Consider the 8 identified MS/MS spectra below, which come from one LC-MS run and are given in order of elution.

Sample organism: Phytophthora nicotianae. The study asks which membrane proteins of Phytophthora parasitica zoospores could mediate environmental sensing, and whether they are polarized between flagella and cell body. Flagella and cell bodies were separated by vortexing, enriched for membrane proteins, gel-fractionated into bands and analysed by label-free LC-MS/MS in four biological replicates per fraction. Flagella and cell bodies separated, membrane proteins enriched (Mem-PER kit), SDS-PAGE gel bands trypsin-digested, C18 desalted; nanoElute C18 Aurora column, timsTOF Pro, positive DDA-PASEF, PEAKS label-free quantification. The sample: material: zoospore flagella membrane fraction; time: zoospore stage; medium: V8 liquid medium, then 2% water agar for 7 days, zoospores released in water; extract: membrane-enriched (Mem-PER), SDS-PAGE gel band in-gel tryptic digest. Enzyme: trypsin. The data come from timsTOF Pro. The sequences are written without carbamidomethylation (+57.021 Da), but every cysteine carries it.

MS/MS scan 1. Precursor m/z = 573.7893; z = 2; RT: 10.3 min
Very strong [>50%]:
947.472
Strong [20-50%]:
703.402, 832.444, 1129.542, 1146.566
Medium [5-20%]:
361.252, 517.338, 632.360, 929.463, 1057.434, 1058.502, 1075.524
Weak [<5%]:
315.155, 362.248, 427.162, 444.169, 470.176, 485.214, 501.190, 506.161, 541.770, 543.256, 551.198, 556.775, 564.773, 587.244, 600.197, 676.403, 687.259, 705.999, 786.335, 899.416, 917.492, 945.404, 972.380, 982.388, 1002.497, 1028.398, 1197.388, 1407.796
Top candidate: AQDEADGVITK
Probability correct: 99%
Other candidates: none close
Annotated peaks: 947.47 y9 | 1146.57 p | 703.40 y7 | 832.44 y8 | 632.36 y6 | 517.34 y5 | 1075.52 y10 | 1058.50 y10-17 | 929.46 y9-18 | 564.77 p-18^2 | 444.17 b4 | 899.42 b9 | 786.34 b8 | 687.26 b7

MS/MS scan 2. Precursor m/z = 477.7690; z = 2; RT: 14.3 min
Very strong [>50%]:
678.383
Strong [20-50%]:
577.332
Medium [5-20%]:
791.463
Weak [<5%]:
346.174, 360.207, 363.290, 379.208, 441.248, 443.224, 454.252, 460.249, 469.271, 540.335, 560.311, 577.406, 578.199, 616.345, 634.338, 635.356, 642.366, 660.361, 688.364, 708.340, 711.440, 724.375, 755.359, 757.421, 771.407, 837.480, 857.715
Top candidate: YLTTISTR
Probability correct: 90%
Other candidates: none close
Annotated peaks: 678.38 y6 | 577.33 y5 | 791.46 y7 | 346.17 y3-17 | 660.36 y6-18 | 560.31 y5-17

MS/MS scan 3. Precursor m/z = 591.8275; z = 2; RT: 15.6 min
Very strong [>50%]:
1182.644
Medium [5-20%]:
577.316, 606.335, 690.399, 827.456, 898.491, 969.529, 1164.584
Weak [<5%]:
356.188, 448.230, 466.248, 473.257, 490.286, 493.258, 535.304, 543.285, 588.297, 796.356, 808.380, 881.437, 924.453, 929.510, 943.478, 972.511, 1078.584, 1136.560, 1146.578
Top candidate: NVAAHLSPAFR
Probability correct: 99%
Other candidates: none close
Annotated peaks: 1182.64 p | 969.53 y9 | 898.49 y8 | 827.46 y7 | 690.40 y6 | 577.32 y5 | 606.34 b6 | 493.26 b5 | 490.29 y4 | 356.19 b4 | 473.26 y4-17

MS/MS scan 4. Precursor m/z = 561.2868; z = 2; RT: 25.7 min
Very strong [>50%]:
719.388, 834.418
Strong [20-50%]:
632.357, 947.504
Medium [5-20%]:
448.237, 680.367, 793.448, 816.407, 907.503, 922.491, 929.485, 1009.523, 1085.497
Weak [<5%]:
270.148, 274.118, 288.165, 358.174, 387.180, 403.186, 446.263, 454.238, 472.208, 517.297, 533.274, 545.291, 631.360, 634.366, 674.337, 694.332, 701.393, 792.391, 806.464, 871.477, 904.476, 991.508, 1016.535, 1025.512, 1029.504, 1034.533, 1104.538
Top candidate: SSLDSALCLR
Probability correct: 99%
Other candidates: none close
Annotated peaks: 834.42 y7 | 719.39 y6 | 947.50 y8 | 632.36 y5 | 448.24 y3 | 816.41 y7-18 | 929.49 y8-18 | 403.19 b4 | 1034.53 y9 | 472.21 b5-18 | 270.15 b3-18 | 1016.54 y9-18 | 674.34 b7

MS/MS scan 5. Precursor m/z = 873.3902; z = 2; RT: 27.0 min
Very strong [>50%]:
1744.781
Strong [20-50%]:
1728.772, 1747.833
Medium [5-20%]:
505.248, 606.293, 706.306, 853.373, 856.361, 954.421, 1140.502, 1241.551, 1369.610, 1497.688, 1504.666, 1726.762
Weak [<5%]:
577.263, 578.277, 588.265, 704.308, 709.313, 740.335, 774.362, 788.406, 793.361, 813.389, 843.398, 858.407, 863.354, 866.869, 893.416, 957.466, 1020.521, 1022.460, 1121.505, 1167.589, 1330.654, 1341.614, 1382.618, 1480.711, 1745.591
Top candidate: FTQQTWTFEEDTGR
Probability correct: 99%
Other candidates: none close
Annotated peaks: 954.42 y8 | 1140.50 y9 | 1241.55 y10 | 853.37 y7 | 706.31 y6 | 606.29 b5 | 505.25 b4 | 1369.61 y11 | 577.26 y5 | 774.36 b6-18 | 740.34 y12-18^2 | 893.42 b7

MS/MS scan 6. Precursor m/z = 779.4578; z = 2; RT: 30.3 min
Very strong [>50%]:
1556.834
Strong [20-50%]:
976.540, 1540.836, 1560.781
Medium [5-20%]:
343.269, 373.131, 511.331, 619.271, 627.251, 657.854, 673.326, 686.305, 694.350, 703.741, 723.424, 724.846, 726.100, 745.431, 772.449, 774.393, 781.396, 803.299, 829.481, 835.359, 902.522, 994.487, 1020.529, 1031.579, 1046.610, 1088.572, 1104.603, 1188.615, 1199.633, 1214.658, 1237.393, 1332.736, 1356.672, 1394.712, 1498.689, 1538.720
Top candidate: LIVQQFNTSPAVLK
Probability correct: 90%
Other candidates: none close
Annotated peaks: 976.54 y9 | 1104.60 y10 | 1214.66 y11-18 | 657.85 y12-17^2 | 829.48 y8 | 1199.63 b11

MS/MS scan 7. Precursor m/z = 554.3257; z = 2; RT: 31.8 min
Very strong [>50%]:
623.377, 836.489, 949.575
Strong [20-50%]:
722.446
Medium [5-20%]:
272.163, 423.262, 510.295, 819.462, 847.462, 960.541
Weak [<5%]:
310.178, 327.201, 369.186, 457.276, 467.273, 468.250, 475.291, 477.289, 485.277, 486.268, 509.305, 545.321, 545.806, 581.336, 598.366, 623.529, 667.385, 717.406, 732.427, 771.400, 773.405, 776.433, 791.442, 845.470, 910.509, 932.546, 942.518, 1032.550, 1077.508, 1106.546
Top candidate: SALNVLSLYK
Probability correct: 99%
Other candidates: none close
Annotated peaks: 836.49 y7 | 623.38 y5 | 949.58 y8 | 722.45 y6 | 510.30 y4 | 423.26 y3 | 272.16 b3 | 819.46 y7-17 | 310.18 y2 | 545.81 p-17^2 | 932.55 y8-17 | 468.25 b5-17 | 485.28 b5 | 457.28 a5 | 667.39 b7-18 | 545.32 p-18^2 | 598.37 b6 | 581.34 b6-17 | 475.29 y8^2

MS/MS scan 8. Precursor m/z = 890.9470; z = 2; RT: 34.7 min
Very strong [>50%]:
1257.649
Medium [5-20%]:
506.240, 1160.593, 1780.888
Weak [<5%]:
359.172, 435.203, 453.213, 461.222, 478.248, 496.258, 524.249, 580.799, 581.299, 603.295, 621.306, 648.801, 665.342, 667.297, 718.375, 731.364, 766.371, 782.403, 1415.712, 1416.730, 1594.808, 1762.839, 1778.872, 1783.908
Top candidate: AFFSAPPPTVVFCANR
Probability correct: 90%
Other candidates: none close
Annotated peaks: 1257.65 y11 | 1780.89 p | 506.24 b5-18 | 1160.59 y10 | 524.25 b5 | 621.31 b6 | 435.20 b4-18 | 496.26 a5 | 453.21 b4 | 1415.71 y13 | 603.30 b6-18 | 766.37 y6 | 580.80 y10^2 | 667.30 y5